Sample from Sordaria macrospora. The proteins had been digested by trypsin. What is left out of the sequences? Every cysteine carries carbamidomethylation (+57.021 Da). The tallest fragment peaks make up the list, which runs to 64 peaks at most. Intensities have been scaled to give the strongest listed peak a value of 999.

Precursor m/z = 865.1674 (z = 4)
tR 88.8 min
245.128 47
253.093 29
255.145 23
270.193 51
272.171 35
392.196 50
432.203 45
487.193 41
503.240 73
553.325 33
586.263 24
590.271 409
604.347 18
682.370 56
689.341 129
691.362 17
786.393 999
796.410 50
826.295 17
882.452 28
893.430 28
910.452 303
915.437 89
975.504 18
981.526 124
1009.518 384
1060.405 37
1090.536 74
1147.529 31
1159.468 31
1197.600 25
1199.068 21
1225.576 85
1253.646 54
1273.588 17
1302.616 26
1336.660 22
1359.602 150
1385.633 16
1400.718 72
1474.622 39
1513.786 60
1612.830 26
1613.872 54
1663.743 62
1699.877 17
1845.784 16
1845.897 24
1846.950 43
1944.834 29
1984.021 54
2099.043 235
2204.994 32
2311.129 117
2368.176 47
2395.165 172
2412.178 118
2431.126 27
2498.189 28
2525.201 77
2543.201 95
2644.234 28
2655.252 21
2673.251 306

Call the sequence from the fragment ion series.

Since the precursor at m/z 865.1674 has charge 4+, its neutral mass is 3456.640 Da.

The y ladder begins at 19.018 (water plus a proton) and is read from the C-terminus:
y2 272.171: +253.153 = tentatively P + R, order unknown
y3 432.203: +160.032 = C(+57.02)
y4 503.240: +71.037 = A
y5 590.271: +87.031 = S
y6 689.341: +99.070 = V
y7 786.393: +97.052 = P
y8 915.437: +129.044 = E
y10 1147.529: +232.092 = tentatively M + T, order unknown
y12 1359.602: +212.073 = tentatively D + P, order unknown
y13 1474.622: +115.020 = D
y 1845.784: +371.162 = residues not identified by this step
y 1944.834: +99.050 = V
y 2204.994: +260.160 = tentatively F + L/I, order unknown
Last y ion to whole peptide (MH+): 1252.65 = residues not identified by this step

b-ion ladder, read starting at the N-terminus, from a single proton (1.007):
b2 270.193: +269.186 = tentatively L/I + R, order unknown
b4 553.325: +283.132 = tentatively P + W, order unknown
b5 682.370: +129.045 = E
b6 796.410: +114.040 = N
b7 910.452: +114.042 = N
b8 1009.518: +99.066 = V
b10 1253.646: +244.128 = tentatively F + P, or L/I + M, order unknown
b11 1400.718: +147.072 = F
b12 1513.786: +113.068 = L/I
b 1699.877: +186.091 = tentatively W, or S + V, order unknown
b 1846.950: +147.073 = F
b 1984.021: +137.071 = H
b 2099.043: +115.022 = D
b 2311.129: +212.086 = tentatively D + P, order unknown
b 2412.178: +101.049 = T
b 2543.201: +131.023 = M

Joining the ladders at b 1699.877 and y 1845.784: 87.01 = S

Sequence with mass gaps: {269.186}{283.132}ENNV{244.128}FLVSFHD{212.086}TMEPVSAC{253.153}. L is written for L/I.

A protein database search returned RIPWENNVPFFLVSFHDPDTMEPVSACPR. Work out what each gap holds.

The gap of 269.186 is RI, calculated 269.185.
The gap of 283.132 is PW, calculated 283.132.
The gap of 244.128 is PF, calculated 244.121.
The gap of 212.086 is PD, calculated 212.080.
The gap of 253.153 is PR, calculated 253.154.
Its calculated mass is 3456.638 Da, and the precursor gives 3456.640.

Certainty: high
What each peak is: internal-PF 245.13, internal-HD 253.09, y_2-NH3 255.15, b_2 270.19, y_2 272.17, internal-PFF 392.20, y_3 432.20, internal-SFHD 487.19, y_4 503.24, b_4 553.33, y_5 590.27, internal-PFFLV 604.35, b_5 682.37, y_6 689.34, y_7 786.39, b_6 796.41, a_7 882.45, b_7-NH3 893.43, b_7 910.45, y_8 915.44, a_8 981.53, b_8 1009.52, y_10 1147.53, b_20-H2O(2+) 1197.60, b_10 1253.65, y_12 1359.60, b_11 1400.72, y_13 1474.62, b_12 1513.79, b_14 1699.88, y_16 1845.78, b_15 1846.95, y_17 1944.83, b_16 1984.02, b_17 2099.04, y_19 2204.99, b_19 2311.13, b_20-NH3 2395.17, b_20 2412.18, y_21-H2O 2431.13, b_21-H2O 2525.20, b_21 2543.20, y_23-H2O 2644.23, b_22-NH3 2655.25